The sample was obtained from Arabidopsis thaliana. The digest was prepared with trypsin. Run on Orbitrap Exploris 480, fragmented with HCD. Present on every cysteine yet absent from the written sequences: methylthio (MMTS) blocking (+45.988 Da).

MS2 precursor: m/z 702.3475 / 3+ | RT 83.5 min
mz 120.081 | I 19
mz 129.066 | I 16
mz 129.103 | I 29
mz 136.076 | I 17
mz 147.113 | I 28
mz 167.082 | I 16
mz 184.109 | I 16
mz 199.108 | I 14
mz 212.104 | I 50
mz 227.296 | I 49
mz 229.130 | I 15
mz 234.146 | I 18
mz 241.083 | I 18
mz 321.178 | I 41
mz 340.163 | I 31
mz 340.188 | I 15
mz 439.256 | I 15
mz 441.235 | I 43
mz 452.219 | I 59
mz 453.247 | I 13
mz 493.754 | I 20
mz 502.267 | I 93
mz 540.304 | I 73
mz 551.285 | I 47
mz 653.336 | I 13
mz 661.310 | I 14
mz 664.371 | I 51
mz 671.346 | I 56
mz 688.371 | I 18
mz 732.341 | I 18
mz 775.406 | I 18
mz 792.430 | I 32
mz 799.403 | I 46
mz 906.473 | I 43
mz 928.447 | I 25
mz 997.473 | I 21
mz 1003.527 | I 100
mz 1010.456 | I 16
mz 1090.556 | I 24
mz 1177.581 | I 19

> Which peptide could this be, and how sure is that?
TPLEVMQESSPNQLVMSSK
Confidence: 98%

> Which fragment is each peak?
y(1)-H2O (129.10), y(1) (147.11), internal-PN-CO (184.11), b(2) (199.11), internal-PN (212.10), y(2) (234.15), y(3) (321.18), internal-PNQ (340.16), internal-PLE (340.19), internal-PLEV (439.26), b(4) (441.24), y(4) (452.22), internal-PNQL (453.25), y(9)-NH3++ (493.75), y(9)++ (502.27), b(5) (540.30), y(5) (551.29), b(6)-H2O (653.34), y(6) (664.37), b(6) (671.35), y(7)-NH3 (775.41), y(7) (792.43), b(7) (799.40), y(8) (906.47), b(8) (928.45), b(9)-H2O (997.47), y(9) (1003.53), y(10) (1090.56), y(11) (1177.58)